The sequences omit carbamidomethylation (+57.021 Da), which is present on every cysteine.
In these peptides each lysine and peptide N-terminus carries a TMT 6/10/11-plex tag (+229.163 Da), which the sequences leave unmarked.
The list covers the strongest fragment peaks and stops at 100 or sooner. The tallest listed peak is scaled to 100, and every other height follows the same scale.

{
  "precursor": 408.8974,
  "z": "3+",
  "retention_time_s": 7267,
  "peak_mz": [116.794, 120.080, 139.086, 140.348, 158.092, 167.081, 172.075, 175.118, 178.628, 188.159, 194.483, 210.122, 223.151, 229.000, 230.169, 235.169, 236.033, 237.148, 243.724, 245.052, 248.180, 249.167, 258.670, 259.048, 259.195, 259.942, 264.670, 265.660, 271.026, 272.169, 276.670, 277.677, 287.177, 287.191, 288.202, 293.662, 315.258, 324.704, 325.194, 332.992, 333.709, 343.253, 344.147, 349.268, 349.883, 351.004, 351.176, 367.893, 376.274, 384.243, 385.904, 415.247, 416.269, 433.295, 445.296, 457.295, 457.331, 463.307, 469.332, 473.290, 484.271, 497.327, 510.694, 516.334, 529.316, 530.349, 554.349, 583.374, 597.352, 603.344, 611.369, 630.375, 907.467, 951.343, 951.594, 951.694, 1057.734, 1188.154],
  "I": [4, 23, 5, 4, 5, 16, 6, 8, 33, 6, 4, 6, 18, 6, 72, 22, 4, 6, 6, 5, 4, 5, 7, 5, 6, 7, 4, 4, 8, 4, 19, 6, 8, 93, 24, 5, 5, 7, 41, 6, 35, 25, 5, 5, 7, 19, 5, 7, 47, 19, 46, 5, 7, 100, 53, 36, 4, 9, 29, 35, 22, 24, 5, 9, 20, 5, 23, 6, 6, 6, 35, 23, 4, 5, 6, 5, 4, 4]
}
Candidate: GPIGGAS(ph)K, 0.99
Modifications: phosphorylation on S7
Error: +1.9 ppm
Share of listed intensity explained: 37%
Bond coverage: 6 of 7
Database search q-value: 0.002
From protein: Intraflagellar transport protein 122 homolog (IFT122, H9CTG6)
Interpreted peaks: 223.151 -> y2-H3PO4²⁺; 230.169 -> whole tag; 258.670 -> y3-H3PO4²⁺; 259.195 -> a1; 287.191 -> b1; 376.274 -> y1; 384.243 -> b2; 445.296 -> y2-H3PO4; 469.332 -> a3; 497.327 -> b3; 516.334 -> y3-H3PO4; 554.349 -> b4; 583.374 -> a5; 611.369 -> b5; 630.375 -> y5-H3PO4

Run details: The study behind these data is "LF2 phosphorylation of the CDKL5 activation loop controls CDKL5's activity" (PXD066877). This one is from Chlamydomonas reinhardtii. Conditions of this sample: method: TMT 6-plex, Q Exactive Plus. Proteins were proteolysed with trypsin. Note that fragmentation was by HCD.